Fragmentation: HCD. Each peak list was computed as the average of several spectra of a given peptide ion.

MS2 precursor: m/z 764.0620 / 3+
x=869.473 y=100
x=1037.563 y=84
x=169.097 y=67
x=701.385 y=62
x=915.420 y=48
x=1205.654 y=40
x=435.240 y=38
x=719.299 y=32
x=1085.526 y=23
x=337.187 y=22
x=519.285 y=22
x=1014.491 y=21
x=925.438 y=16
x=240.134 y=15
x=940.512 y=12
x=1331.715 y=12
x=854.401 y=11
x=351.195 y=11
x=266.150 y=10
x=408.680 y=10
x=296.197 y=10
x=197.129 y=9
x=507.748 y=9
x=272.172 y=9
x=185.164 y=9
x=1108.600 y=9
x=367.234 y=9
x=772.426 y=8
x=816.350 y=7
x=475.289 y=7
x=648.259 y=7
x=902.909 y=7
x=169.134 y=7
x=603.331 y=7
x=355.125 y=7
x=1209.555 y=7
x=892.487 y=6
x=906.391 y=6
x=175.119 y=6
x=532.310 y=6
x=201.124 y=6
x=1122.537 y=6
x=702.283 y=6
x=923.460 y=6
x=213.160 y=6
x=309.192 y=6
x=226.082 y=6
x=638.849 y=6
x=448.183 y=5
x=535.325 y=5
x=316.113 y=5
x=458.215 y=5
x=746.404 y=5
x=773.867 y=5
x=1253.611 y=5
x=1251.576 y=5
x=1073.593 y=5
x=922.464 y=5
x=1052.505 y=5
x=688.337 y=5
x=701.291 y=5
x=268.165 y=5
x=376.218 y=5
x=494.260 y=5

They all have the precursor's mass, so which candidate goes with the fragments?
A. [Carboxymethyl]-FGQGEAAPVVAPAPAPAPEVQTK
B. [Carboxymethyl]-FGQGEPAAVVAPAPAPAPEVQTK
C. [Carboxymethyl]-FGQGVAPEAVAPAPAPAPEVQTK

Pick A, [Carboxymethyl]-FGQGEAAPVVAPAPAPAPEVQTK.

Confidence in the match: 99%
Assigned peaks: 376.218 is y3+; 475.289 is y4+; 701.385 is y6+; 351.195 is y6++; 772.426 is y7+; 869.473 is y8+; 435.240 is y8++; 940.512 is y9+; 1037.563 is y10+; 519.285 is y10++; 1108.600 is y11+; 1205.654 is y12+; 603.331 is y12++; 638.849 is y13++; 448.183 is b4+; 648.259 is b6+; 719.299 is b7+; 816.350 is b8+; 915.420 is b9+; 1014.491 is b10+; 1085.526 is b11+; 1253.611 is b13+; 701.291 is b7-H2O+; 169.097 is int AP; 169.134 is int PV-CO; 197.129 is int PV; 240.134 is int AAP; 266.150 is int PAP; 268.165 is int APV; 296.197 is int PVV; 337.187 is int APAP; 367.234 is int APVV; 494.260 is int PAPEV; 535.325 is int PVVAPA